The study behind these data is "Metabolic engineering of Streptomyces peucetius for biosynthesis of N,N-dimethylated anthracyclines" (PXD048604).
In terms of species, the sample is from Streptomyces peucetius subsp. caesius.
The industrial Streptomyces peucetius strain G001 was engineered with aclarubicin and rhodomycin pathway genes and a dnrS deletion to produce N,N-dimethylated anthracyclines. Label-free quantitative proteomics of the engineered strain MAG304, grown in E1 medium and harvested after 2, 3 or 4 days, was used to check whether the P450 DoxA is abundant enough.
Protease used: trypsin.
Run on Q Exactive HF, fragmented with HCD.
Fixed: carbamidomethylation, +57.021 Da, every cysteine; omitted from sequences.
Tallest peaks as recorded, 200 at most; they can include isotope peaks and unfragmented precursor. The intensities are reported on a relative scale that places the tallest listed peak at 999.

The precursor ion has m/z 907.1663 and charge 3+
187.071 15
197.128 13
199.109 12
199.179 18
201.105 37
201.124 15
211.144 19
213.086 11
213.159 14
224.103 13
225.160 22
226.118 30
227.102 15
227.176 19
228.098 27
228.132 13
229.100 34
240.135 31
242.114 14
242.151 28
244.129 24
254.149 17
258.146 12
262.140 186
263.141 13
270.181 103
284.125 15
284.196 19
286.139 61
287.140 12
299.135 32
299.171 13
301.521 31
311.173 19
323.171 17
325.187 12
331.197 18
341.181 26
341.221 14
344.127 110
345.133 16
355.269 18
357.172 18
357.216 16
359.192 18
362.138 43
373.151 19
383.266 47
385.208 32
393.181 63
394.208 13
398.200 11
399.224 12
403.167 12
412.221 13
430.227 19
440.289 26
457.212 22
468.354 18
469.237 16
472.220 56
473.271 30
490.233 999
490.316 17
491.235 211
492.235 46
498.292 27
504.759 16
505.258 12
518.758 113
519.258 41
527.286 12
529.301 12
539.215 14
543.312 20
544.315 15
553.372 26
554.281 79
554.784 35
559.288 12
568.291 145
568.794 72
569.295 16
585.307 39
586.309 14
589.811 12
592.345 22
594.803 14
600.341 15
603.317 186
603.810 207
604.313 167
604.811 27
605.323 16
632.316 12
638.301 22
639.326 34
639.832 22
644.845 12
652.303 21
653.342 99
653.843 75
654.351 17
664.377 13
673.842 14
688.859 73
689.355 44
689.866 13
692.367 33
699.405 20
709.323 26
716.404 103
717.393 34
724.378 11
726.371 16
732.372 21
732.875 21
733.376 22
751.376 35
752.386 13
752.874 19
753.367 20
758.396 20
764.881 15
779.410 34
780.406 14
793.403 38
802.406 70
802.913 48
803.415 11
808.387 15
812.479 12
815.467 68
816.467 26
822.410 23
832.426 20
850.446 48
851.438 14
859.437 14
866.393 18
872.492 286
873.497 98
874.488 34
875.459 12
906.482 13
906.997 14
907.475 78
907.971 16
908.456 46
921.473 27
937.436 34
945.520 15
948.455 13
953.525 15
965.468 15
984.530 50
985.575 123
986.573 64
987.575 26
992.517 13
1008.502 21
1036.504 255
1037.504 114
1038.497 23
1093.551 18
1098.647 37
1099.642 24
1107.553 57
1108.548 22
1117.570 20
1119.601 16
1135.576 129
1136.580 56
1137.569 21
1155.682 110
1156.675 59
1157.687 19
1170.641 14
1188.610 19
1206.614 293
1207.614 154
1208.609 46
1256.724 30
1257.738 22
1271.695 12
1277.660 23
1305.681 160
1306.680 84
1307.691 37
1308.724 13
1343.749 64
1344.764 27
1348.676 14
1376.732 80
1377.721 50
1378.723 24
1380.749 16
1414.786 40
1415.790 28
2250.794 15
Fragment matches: 187.07 internal-AD, 199.18 internal-LI-CO, 201.11 internal-PM-CO, 211.14 internal-LP, 213.16 internal-VL, 227.18 internal-LI, 229.10 internal-PM, 242.15 internal-AVA, 244.13 y2-H2O, 258.15 a3, 262.14 y2, 263.14 y2 M+1, 270.18 internal-VLG, 284.20 internal-GLI, 286.14 b3, 287.14 b3 M+1, 341.22 internal-VAVA, 344.13 internal-PMD, 345.13 internal-PMD M+1, 357.22 a4, 359.19 internal-VAST, 383.27 internal-LIGV, 385.21 b4, 393.18 y3, 399.22 internal-ADVL, 457.21 internal-LPMD, 472.22 y4-H2O, 490.23 y4, 491.24 y4 M+1, 492.24 y4 M+2, 498.29 b5, 518.76 b11 2+, 519.26 b11 2+ M+1, 559.29 b12-H2O 2+, 568.29 b12 2+, 568.79 b12 2+ M+1, 569.30 b12 2+ M+2, 585.31 y5-H2O, 586.31 y5-H2O M+1, 594.80 b13-H2O 2+, 603.32 y5, 603.81 b13 2+, 604.31 b13 2+ M+1, 604.81 b13 2+ M+2, 653.34 b14 2+, 653.84 b14 2+ M+1, 664.38 a7, 688.86 b15 2+, 689.36 b15 2+ M+1, 692.37 b7, 716.40 y6, 732.37 b16 2+, 732.88 b16 2+ M+1, 733.38 b16 2+ M+2, 779.41 b8, 780.41 b8 M+1, 802.41 b18-H2O 2+, 802.91 b18-H2O 2+ M+1, 803.42 b18-H2O 2+ M+2, 815.47 y7, 816.47 y7 M+1, 832.43 b9-H2O, 850.45 b9, 872.49 y8, 873.50 y8 M+1, 985.58 y9, 986.57 y9 M+1, 987.58 y9 M+2, 1036.50 b11, 1037.50 b11 M+1, 1098.65 y10, 1099.64 y10 M+1, 1117.57 b12-H2O, 1135.58 b12, 1136.58 b12 M+1, 1155.68 y11, 1188.61 b13-H2O, 1206.61 b13, 1207.61 b13 M+1, 1208.61 b13 M+2, 1256.72 y12, 1257.74 y12 M+1, 1305.68 b14, 1306.68 b14 M+1, 1307.69 b14 M+2, 1343.75 y13, 1376.73 b15, 1414.79 y14, 1415.79 y14 M+1
Top candidate: VADVLGHSAGEVAVASTGLIGVLLPMDK
How sure: 99%
Next best: n/a
Chemical formula: C120H203N31O38S
Matched intensity: 73%
Bond coverage: 22 of 27
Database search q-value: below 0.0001
Order not fixed by the main ion series: V1-D3, G6-H7, G10-E11, D27-K28